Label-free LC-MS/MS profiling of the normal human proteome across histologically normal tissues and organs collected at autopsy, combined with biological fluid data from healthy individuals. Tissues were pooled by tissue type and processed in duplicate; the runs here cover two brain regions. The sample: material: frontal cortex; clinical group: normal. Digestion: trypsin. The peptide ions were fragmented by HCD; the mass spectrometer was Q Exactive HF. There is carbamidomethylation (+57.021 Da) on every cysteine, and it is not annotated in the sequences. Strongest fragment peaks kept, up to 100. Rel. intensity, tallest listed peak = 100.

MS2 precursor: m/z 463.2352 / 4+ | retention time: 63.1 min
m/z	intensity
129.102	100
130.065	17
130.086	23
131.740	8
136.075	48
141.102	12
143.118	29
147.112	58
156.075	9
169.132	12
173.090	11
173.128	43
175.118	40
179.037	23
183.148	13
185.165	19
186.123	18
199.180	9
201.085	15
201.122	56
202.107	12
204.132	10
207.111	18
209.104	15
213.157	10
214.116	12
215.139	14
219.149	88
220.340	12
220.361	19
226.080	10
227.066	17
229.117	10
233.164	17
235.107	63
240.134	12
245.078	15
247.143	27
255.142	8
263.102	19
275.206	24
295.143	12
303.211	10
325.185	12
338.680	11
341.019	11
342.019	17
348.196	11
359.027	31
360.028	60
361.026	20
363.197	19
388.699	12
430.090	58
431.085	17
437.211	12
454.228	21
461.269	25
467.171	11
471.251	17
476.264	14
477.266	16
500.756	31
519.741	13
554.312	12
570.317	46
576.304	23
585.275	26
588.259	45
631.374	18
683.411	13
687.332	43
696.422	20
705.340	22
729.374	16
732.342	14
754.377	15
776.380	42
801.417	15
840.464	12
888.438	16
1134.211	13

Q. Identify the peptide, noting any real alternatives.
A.
#1 NVKEVLEDFAEDGEKK (very high)

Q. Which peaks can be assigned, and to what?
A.
129.10 y1-18
130.09 y1-17
147.11 y1
186.12 a2
214.12 b2
275.21 y2
325.19 b3-17
388.70 y7^2
454.23 b4-17
461.27 y4
471.25 b4
519.74 y9^2
570.32 b5
576.30 y5
683.41 b6
687.33 y6-18
705.34 y6
776.38 y7